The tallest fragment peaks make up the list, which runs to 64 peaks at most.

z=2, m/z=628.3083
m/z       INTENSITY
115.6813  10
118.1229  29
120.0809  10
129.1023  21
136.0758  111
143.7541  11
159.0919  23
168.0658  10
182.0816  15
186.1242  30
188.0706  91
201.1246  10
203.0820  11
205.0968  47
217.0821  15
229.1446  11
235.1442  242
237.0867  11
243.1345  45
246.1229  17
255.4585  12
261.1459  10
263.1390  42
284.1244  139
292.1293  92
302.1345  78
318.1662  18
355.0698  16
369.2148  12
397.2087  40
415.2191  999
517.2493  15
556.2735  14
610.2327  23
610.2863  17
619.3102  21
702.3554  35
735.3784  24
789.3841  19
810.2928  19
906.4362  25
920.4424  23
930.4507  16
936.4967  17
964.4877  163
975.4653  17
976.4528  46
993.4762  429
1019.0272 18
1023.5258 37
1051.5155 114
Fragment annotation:
  136.0758 imm Y
  159.0919 imm W
  205.0968 y1
  235.1442 a2
  263.1390 b2
  292.1293 y2
  735.3784 b6
  906.4362 y7
  964.4877 b8
  975.4653 y8-H2O
  976.4528 y8-NH3
  993.4762 y8
  1023.5258 a9
  1051.5155 b9
Sequence: YVSTRQTQSW 99%
PTMs: none
Formula: C55H82N16O18
Theoretical neutral mass: 1254.5993 Da
From protein: Protein ARK2N (ARK2N, Q96B23)
Position in protein: 365-374
Stretches of unproven order: Y1-V2, T4-Q6, T7-Q8

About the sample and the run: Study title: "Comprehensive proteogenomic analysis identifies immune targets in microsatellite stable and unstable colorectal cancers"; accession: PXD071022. The material is from Homo sapiens. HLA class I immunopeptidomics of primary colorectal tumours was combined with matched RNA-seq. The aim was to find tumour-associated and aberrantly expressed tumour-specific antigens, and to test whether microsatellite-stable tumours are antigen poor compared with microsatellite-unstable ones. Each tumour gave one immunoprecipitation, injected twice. Sample details: material: primary tumor tissue (large intestine); clinical group: colorectal adenocarcinoma; extract: HLA class I peptides (W6/32 immunoprecipitation). The peptides went into the measurement without being digested by a protease. MS/MS acquired on Orbitrap Ascend.